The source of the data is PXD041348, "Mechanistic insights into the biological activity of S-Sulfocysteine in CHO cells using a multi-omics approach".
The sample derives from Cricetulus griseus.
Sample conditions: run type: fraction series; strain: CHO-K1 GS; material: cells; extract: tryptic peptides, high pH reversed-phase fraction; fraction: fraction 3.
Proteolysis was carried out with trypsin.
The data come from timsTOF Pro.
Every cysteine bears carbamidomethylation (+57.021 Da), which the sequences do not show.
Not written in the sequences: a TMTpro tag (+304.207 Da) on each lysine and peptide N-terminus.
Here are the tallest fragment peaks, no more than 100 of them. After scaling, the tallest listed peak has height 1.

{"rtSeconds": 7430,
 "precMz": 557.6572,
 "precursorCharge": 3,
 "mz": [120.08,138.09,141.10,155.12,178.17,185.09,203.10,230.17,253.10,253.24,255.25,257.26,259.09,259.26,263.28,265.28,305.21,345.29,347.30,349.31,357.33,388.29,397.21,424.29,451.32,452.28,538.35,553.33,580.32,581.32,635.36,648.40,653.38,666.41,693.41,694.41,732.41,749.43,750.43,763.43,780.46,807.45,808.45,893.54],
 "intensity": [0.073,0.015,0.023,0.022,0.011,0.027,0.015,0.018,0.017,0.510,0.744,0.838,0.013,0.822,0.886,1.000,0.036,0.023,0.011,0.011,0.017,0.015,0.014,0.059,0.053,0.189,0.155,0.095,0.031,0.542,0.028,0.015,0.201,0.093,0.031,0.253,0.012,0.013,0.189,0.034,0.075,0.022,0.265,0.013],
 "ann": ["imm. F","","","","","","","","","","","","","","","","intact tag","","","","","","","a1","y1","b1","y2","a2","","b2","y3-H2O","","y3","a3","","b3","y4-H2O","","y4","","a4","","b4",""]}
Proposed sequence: FELNLPDSK
Conf.: 0.99
Modifications: only the fixed ones
Molecular formula: C64[13C]14H125N13[15N]4O22
Calculated mass: 1669.9536 Da
Error: -2.3 ppm
Matched intensity: 31%
Backbone bonds with an ion: 8 of 8
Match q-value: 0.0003
Neutral mass: 1669.950 Da
Cleavage: one end was not made by the enzyme
Stretches of unproven order: none